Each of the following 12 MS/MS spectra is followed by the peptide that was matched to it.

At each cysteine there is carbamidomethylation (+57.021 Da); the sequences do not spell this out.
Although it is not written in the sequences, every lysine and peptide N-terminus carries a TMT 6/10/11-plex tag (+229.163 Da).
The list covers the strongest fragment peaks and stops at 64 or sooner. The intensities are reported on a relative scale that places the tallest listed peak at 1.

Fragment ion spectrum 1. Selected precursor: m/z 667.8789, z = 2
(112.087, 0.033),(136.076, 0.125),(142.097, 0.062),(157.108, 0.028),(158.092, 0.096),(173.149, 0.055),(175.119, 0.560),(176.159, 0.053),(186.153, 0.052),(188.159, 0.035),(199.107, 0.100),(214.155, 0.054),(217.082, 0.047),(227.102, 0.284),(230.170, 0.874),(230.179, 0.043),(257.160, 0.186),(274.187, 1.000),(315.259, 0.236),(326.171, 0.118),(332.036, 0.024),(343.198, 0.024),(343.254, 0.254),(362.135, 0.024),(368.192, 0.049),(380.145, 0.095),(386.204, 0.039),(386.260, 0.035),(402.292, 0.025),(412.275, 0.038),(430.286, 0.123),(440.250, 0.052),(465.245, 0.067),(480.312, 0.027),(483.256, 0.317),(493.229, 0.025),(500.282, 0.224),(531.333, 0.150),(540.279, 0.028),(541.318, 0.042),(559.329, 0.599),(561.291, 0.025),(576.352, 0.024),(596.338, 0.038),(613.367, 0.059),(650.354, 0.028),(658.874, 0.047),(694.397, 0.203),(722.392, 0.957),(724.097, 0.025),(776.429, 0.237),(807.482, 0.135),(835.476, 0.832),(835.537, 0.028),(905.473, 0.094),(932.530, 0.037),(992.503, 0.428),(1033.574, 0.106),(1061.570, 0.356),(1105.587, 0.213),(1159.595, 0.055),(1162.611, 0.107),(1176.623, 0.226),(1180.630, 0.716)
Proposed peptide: LSEYLPEVR (very high)
Modifications: only the fixed ones
Cleavages seen: 8 of 8
Neutral mass: 1333.743 Da
Peaks accounted for: imm R-NH3 112.087, imm Y 136.076, y1-H2O 157.108, y1-NH3 158.092, y1 175.119, internal-PE-CO 199.107, internal-SE 217.082, internal-PE 227.102, intact tag 230.170, y2-NH3 257.160, y2 274.187, a1 315.259, internal-PEV 326.171, b1 343.254, internal-SEY-H2O 362.135, internal-SEY 380.145, y3-NH3 386.204, a2 402.292, b2-H2O 412.275, b2 430.286, y4-NH3 483.256, internal-SEYL 493.229, y4 500.282, a3 531.333, b3-H2O 541.318, b3 559.329, y5-NH3 596.338, y5 613.367, prec-H2O++ 658.874, a4 694.397, b4 722.392, y6 776.429, a5 807.482, b5 835.476, y7 905.473, b6 932.530, y8 992.503, a7 1033.574, b7 1061.570

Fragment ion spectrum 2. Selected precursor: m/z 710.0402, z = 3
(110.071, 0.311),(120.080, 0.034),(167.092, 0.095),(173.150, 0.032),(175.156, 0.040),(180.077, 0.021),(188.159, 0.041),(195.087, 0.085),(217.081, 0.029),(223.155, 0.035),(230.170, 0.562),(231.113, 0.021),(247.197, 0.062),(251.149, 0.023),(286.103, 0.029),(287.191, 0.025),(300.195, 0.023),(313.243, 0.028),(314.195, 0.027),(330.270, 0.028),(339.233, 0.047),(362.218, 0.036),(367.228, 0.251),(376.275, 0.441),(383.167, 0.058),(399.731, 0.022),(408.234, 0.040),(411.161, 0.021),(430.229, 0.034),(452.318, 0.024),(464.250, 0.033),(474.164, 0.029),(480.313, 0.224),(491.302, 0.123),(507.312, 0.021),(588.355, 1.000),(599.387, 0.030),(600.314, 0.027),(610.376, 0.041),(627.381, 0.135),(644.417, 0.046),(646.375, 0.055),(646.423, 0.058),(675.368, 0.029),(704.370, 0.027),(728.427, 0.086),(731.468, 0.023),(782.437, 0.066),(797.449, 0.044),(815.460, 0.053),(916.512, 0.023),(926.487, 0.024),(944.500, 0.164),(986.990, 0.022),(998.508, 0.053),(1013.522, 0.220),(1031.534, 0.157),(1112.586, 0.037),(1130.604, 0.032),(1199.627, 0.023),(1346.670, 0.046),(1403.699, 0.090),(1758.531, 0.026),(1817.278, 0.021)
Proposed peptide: HLFTSESVSEGHPDK (very high)
Modifications: only the fixed ones
Cleavages seen: 13 of 14
Neutral mass: 2127.099 Da
Peaks accounted for: imm H 110.071, imm F 120.080, internal-GH-CO 167.092, internal-GH 195.087, internal-SE 217.081, intact tag 230.170, b3++ 314.195, a1 339.233, b1 367.228, y1 376.275, b5++ 408.234, internal-SEGH 411.161, a2 452.318, b2 480.313, y2 491.302, y3 588.355, a3 599.387, b9-H2O++ 600.314, b3 627.381, prec-NH3+++ 704.370, b4 728.427, y5 782.437, b5-H2O 797.449, b5 815.460, a6 916.512, b6-H2O 926.487, b6 944.500, y7 998.508, b7-H2O 1013.522, b7 1031.534, b8-H2O 1112.586, b8 1130.604, b9-H2O 1199.627, b10 1346.670, b11 1403.699

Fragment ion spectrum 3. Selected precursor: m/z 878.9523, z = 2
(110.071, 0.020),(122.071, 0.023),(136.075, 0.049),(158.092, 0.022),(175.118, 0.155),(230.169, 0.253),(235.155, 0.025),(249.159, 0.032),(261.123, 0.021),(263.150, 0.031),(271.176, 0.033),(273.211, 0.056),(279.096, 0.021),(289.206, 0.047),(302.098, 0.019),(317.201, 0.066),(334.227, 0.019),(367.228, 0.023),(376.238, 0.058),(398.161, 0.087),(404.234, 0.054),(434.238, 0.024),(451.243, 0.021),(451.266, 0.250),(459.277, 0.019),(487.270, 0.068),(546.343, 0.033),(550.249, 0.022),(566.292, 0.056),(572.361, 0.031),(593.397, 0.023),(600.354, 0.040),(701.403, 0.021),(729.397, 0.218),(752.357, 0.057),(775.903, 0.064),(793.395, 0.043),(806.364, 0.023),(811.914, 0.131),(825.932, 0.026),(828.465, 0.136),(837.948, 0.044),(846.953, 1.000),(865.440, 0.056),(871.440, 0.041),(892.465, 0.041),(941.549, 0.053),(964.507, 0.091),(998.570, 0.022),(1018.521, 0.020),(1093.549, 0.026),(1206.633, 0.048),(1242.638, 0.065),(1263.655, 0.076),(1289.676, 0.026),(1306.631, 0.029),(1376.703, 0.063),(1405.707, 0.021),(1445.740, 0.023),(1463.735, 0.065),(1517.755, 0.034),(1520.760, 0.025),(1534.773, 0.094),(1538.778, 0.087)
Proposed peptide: SSM[Oxidation]LEVLGEDYIR (very high)
Modifications: oxidation on M3
Cleavages seen: 10 of 12
Neutral mass: 1755.890 Da
Peaks accounted for: imm Y 136.075, y1-NH3 158.092, y1 175.118, intact tag 230.169, y2-NH3 271.176, a1 289.206, internal-GED 302.098, b1 317.201, a2 376.238, b2 404.234, y3-NH3 434.238, y3 451.266, b3-CH4SO 487.270, y4 566.292, b4-CH4SO 600.354, b5-CH4SO 729.397, y6 752.357, b5 793.395, b6-CH4SO 828.465, prec-CH4SO++ 846.953, y7 865.440, b6 892.465, b7-CH4SO 941.549, y8 964.507, b8-CH4SO 998.570, y9 1093.549, y10 1206.633, b10-CH4SO 1242.638, y11-CH4SO 1289.676, b10 1306.631, y12-CH4SO 1376.703, b11-CH4SO 1405.707

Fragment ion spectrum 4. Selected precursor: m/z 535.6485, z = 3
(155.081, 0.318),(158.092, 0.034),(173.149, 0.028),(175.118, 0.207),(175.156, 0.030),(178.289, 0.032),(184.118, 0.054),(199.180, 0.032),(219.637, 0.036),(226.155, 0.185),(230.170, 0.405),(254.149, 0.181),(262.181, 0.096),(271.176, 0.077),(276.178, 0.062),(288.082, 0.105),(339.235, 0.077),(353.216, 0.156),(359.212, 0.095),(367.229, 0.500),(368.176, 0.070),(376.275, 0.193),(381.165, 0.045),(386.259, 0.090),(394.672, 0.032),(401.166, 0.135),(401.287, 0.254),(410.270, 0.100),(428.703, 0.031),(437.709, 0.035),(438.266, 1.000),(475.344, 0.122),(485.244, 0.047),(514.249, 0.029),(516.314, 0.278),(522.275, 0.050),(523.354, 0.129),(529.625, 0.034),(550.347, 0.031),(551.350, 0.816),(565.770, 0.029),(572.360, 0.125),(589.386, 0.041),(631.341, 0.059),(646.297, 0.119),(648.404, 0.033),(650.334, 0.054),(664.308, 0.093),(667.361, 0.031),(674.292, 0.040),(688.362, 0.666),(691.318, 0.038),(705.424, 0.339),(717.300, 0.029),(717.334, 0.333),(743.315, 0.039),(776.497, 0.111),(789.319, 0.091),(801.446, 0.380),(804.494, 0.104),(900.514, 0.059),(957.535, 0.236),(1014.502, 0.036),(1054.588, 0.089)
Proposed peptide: HALPGVIGDDLLR (very high)
Modifications: only the fixed ones
Cleavages seen: 11 of 12
Neutral mass: 1603.924 Da
Peaks accounted for: internal-PG 155.081, y1-NH3 158.092, y1 175.118, b1++ 184.118, b2++ 219.637, intact tag 230.170, internal-PGV 254.149, y2-NH3 271.176, b3++ 276.178, internal-GDD 288.082, a1 339.235, b5++ 353.216, b1 367.229, internal-IGDD 401.166, y3 401.287, a2 410.270, b2 438.266, y4 516.314, a3 523.354, b3 551.350, y5 631.341, b4 648.404, y6 688.362, b5 705.424, a6 776.497, y7 801.446, b6 804.494, y8 900.514, y9 957.535, y10 1054.588

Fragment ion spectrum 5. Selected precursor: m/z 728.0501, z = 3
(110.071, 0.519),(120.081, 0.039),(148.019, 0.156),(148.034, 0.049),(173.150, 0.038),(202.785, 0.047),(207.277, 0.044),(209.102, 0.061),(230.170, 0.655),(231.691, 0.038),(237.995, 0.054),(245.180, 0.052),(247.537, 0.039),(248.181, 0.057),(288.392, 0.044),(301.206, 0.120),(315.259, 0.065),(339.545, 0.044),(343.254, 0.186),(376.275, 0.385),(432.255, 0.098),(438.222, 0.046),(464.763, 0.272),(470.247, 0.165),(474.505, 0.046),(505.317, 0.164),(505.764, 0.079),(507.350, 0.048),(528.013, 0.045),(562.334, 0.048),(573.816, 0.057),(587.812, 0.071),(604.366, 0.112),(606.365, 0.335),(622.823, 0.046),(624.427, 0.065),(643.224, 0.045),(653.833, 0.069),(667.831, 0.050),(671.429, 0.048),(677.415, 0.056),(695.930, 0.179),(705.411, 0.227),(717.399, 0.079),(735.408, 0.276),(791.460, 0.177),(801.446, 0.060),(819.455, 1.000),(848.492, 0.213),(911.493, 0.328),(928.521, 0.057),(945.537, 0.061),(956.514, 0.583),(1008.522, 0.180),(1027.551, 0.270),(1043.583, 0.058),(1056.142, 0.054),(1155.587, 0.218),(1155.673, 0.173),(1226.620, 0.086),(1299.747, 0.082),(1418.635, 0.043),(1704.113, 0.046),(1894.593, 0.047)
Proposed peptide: IFNTNHAFCLETEK (very high)
Modifications: only the fixed ones
Cleavages seen: 12 of 13
Neutral mass: 2181.128 Da
Peaks accounted for: imm H 110.071, imm F 120.081, internal-HA 209.102, intact tag 230.170, a1 315.259, b1 343.254, y1 376.275, b6-NH3++ 470.247, y2 505.317, b7-NH3++ 505.764, b8++ 587.812, b3 604.366, y3 606.365, b9++ 667.831, a4 677.415, b4 705.411, y4-H2O 717.399, y4 735.408, a5 791.460, b5-H2O 801.446, b5 819.455, y5 848.492, a6 928.521, b6 956.514, y6 1008.522, b7 1027.551, y7 1155.587, y8 1226.620

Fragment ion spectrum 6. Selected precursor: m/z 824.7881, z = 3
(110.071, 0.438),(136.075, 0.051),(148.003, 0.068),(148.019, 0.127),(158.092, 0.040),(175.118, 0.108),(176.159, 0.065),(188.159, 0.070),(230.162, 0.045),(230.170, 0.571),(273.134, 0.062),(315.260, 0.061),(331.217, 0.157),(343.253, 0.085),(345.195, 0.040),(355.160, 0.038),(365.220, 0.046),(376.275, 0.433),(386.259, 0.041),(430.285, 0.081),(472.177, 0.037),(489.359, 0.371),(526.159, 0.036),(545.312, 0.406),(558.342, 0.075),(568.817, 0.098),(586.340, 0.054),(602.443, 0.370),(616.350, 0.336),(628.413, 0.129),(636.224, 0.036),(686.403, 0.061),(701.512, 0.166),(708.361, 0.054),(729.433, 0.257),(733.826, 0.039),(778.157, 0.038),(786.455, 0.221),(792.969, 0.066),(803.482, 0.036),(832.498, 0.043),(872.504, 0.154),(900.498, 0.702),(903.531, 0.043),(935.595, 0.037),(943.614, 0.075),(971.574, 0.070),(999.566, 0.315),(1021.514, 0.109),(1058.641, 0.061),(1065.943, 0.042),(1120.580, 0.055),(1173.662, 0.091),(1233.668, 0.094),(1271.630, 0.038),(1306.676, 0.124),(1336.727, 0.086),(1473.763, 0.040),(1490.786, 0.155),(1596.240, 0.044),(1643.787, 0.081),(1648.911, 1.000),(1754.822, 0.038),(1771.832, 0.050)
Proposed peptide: TVDALGNVHYDDNQVILK (very high)
Modifications: only the fixed ones
Cleavages seen: 17 of 17
Neutral mass: 2471.342 Da
Peaks accounted for: imm H 110.071, imm Y 136.075, intact tag 230.170, b1 331.217, y1 376.275, b2 430.285, y2 489.359, b3 545.312, b9++ 568.817, y3 602.443, b4 616.350, y4 701.512, b5 729.433, b6 786.455, a7 872.504, b7 900.498, y6 943.614, a8 971.574, b8 999.566, y7 1058.641, y8 1173.662, y9 1336.727, b13 1643.787, b14-NH3 1754.822, b14 1771.832

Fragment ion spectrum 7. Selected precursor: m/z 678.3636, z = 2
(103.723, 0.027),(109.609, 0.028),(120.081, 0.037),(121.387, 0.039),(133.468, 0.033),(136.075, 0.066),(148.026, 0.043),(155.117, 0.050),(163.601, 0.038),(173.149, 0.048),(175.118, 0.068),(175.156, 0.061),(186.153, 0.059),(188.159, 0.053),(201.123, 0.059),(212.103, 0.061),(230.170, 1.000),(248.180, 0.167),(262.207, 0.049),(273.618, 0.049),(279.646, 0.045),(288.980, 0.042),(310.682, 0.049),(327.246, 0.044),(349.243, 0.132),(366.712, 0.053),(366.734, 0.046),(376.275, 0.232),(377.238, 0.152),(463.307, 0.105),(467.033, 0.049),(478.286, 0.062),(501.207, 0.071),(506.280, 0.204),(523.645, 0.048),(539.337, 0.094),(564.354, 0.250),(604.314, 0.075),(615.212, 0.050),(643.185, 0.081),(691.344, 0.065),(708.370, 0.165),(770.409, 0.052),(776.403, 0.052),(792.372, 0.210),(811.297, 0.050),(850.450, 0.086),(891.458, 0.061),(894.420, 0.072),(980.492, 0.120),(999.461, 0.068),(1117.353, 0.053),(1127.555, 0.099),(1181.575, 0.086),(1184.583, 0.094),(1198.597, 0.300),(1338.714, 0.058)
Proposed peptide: FEGNDTSK (high)
Modifications: only the fixed ones
Cleavages seen: 5 of 7
Neutral mass: 1354.713 Da
Peaks accounted for: imm F 120.081, intact tag 230.170, a1 349.243, y1 376.275, b1 377.238, y2 463.307, a2 478.286, b2 506.280, y3 564.354, y5-NH3 776.403, b5 792.372, y6 850.450

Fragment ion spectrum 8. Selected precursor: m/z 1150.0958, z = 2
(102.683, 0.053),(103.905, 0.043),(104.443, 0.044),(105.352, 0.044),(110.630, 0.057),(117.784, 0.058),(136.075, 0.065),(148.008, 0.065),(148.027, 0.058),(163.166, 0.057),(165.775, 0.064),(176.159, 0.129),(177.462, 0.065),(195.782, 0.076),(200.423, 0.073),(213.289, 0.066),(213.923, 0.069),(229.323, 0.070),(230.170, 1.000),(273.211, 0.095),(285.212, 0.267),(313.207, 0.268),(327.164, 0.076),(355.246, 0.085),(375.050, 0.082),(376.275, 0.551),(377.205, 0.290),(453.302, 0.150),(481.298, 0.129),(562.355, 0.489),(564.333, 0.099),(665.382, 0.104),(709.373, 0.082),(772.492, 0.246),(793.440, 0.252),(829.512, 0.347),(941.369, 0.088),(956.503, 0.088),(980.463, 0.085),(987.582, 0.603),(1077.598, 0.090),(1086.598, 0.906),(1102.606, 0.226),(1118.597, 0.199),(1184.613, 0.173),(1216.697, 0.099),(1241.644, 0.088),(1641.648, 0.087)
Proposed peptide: M[Oxidation]PAM[Oxidation]TQYIDGTGPLWK (high)
Modifications: oxidation on M1 and oxidation on M4
Cleavages seen: 7 of 15
Neutral mass: 2298.177 Da
Peaks accounted for: imm Y 136.075, intact tag 230.170, y1 376.275, b1 377.205, b3-CH4SO 481.298, y2 562.355, y4 772.492, y5 829.512, y7 987.582, y8 1102.606

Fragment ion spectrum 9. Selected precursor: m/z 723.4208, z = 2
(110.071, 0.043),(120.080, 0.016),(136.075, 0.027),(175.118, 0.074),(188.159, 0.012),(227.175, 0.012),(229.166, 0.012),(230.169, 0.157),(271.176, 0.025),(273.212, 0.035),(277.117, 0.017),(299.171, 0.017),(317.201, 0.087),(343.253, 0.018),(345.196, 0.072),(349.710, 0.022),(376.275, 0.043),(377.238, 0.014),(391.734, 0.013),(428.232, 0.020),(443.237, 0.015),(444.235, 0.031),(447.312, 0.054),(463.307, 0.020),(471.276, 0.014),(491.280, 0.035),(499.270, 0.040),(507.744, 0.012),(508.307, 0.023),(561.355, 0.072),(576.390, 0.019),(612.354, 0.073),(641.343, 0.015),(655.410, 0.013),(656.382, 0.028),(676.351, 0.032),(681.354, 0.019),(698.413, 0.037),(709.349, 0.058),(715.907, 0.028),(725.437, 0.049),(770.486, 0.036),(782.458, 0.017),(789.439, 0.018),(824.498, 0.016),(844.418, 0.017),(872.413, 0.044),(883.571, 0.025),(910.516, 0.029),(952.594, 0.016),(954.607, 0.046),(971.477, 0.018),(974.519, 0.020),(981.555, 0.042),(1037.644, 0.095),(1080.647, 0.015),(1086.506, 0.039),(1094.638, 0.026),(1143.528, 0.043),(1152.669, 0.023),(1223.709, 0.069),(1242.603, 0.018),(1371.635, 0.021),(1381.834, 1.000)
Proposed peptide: DM[Oxidation]ALIGQALIR (high)
Modifications: oxidation on M2
Cleavages seen: 7 of 10
Neutral mass: 1444.827 Da
Peaks accounted for: y1 175.118, intact tag 230.169, y2-NH3 271.176, a1 317.201, b1 345.196, y7-NH3++ 377.238, b2-CH4SO 428.232, b3-CH4SO 499.270, b4-CH4SO 612.354, b4 676.351, b5-CH4SO 725.437, y7 770.486, b6-CH4SO 782.458, b5 789.439, y8 883.571, b7-CH4SO 910.516, y9 954.607, b7 974.519, b8-CH4SO 981.555, y10-CH4SO 1037.644, b9-CH4SO 1094.638

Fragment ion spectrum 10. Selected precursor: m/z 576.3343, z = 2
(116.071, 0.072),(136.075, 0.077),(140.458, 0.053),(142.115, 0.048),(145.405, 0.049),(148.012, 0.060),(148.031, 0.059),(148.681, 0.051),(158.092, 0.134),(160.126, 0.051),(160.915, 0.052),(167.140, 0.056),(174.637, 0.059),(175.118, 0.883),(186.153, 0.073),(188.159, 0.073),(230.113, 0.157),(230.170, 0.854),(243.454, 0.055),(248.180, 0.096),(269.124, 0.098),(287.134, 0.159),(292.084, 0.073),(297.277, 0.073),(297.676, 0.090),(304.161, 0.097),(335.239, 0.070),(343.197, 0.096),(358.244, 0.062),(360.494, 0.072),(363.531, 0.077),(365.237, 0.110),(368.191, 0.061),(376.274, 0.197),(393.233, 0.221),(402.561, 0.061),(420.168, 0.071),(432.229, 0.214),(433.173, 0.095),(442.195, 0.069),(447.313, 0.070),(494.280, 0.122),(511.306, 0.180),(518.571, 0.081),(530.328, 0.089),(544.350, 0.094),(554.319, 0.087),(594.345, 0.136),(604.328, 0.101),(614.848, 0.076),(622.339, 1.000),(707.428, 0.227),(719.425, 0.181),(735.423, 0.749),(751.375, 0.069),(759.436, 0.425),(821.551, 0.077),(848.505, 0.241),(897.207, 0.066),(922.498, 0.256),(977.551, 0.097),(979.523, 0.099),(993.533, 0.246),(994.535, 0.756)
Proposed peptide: YAASLIER (high)
Modifications: only the fixed ones
Cleavages seen: 5 of 7
Neutral mass: 1150.654 Da
Peaks accounted for: imm Y 136.075, y1-NH3 158.092, y1 175.118, internal-AAS 230.113, intact tag 230.170, y2-NH3 287.134, y2 304.161, internal-AASL 343.197, a1 365.237, b1 393.233, y4 530.328, a4 594.345, b4-H2O 604.328, b4 622.339, a5 707.428, b5 735.423, y7 759.436, b6 848.505, b7 977.551

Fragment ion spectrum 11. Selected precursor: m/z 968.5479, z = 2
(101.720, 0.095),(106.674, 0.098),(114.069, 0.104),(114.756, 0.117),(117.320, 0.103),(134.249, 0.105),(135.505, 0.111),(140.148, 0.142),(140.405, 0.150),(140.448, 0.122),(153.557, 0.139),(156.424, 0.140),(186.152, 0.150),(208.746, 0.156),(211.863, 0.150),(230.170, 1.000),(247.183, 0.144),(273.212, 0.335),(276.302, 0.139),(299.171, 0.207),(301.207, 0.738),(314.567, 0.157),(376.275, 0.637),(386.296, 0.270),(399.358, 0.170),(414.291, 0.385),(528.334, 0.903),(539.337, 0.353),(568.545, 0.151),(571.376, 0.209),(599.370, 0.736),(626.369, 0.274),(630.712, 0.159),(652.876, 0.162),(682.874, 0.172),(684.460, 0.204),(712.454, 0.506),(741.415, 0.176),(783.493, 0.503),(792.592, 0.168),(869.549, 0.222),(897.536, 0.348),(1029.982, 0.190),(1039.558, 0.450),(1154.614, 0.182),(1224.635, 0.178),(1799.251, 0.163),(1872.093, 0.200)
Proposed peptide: AINALANPTTNSYK (very high)
Modifications: only the fixed ones
Cleavages seen: 10 of 13
Neutral mass: 1935.081 Da
Peaks accounted for: intact tag 230.170, a1 273.212, internal-INA 299.171, b1 301.207, y1 376.275, a2 386.296, b2 414.291, b3 528.334, y2 539.337, a4 571.376, b4 599.370, y3 626.369, a5 684.460, b5 712.454, b6 783.493, b7 897.536, y7 1039.558, y9 1224.635

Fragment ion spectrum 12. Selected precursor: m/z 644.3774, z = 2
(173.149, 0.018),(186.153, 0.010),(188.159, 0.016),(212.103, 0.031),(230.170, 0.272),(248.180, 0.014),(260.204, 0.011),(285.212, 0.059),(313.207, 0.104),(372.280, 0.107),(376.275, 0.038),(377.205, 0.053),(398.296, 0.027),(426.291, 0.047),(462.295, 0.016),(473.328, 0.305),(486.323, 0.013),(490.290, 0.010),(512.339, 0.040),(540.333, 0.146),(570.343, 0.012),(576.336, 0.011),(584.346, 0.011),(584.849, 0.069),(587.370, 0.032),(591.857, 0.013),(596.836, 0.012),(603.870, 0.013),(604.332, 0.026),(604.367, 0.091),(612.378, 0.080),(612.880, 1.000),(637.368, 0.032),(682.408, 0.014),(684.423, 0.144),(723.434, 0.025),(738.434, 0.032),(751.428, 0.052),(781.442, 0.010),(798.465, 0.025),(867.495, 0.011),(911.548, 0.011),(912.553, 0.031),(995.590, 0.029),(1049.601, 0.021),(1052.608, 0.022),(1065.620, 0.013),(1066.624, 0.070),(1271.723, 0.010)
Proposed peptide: M[Oxidation]INPNPK (very high)
Modifications: oxidation on M1
Cleavages seen: 6 of 6
Neutral mass: 1286.740 Da
Peaks accounted for: intact tag 230.170, y1 376.275, b1 377.205, b2-CH4SO 426.291, a2 462.295, y2 473.328, b2 490.290, b3-CH4SO 540.333, y3-NH3 570.343, a3 576.336, y3 587.370, b3 604.332, prec-CH4SO++ 612.378, y4 684.423, b5-CH4SO 751.428, y5-NH3 781.442, y5 798.465, y6 911.548

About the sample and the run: The protease used was trypsin. The mass spectrometer was Orbitrap Fusion Lumos.